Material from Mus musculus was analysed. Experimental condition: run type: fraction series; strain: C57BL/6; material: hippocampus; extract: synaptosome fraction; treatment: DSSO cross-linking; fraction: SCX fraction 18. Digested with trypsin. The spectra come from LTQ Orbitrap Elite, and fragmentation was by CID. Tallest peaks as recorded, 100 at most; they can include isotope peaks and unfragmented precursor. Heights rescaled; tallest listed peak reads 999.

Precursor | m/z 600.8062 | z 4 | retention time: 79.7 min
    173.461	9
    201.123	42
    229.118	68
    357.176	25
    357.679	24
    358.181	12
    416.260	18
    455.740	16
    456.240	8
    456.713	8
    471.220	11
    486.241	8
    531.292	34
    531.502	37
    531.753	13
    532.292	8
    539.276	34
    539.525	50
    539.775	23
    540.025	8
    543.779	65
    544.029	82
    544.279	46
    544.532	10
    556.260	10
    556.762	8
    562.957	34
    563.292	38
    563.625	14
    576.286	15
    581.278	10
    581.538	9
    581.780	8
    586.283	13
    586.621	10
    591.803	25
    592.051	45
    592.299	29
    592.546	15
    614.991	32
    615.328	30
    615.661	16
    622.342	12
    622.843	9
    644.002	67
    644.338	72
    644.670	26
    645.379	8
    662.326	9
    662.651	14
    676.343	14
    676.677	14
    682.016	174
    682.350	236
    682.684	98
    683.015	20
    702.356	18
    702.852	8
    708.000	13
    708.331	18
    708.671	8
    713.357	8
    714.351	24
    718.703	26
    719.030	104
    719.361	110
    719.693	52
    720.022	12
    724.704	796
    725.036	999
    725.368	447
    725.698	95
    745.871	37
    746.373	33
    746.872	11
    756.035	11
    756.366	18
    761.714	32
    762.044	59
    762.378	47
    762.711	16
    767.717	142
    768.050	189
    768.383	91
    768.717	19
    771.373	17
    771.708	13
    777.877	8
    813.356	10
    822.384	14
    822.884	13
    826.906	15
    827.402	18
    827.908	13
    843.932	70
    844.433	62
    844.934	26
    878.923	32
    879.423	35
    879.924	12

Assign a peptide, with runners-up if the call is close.
- VEQNSRPVSC[+57.0215]SGRDALLDQIR - 99%

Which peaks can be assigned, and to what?
416.26 y_3; 531.29 y_4; 622.34 y_11²⁺; 702.36 y_12²⁺; 745.87 y_13²⁺; 843.93 y_15²⁺; 562.96 y_15³⁺; 614.99 y_16³⁺; 644.00 y_17³⁺; 682.02 y_18³⁺; 724.70 y_19³⁺; 543.78 y_19⁴⁺; 767.72 y_20³⁺; 229.12 b_2; 357.18 b_3; 471.22 b_4; 714.35 b_6; 455.74 b_8²⁺; 822.38 b_15²⁺; 878.92 b_16²⁺; 586.28 b_16³⁺; 662.33 b_18³⁺; 201.12 a_2; 358.18 internal NSR; 486.24 internal QNSR; 456.24 b_8²⁺ 13C; 532.29 y_4 13C; 544.03 y_19⁴⁺ 13C; 544.28 y_19⁴⁺ 13C2; 544.53 y_19⁴⁺ 13C3; 563.29 y_15³⁺ 13C; 563.63 y_15³⁺ 13C2; 586.62 b_16³⁺ 13C; 615.33 y_16³⁺ 13C; 615.66 y_16³⁺ 13C2; 622.84 y_11²⁺ 13C; 644.34 y_17³⁺ 13C; 644.67 y_17³⁺ 13C2; 682.35 y_18³⁺ 13C; 682.68 y_18³⁺ 13C2; 683.02 y_18³⁺ 13C3; 702.85 y_12²⁺ 13C; 725.04 y_19³⁺ 13C; 725.37 y_19³⁺ 13C2; 725.70 y_19³⁺ 13C3; 746.37 y_13²⁺ 13C; 746.87 y_13²⁺ 13C2; 768.05 y_20³⁺ 13C; 768.38 y_20³⁺ 13C2; 768.72 y_20³⁺ 13C3; 822.88 b_15²⁺ 13C; 844.43 y_15²⁺ 13C; 844.93 y_15²⁺ 13C2; 879.42 b_16²⁺ 13C; 879.92 b_16²⁺ 13C2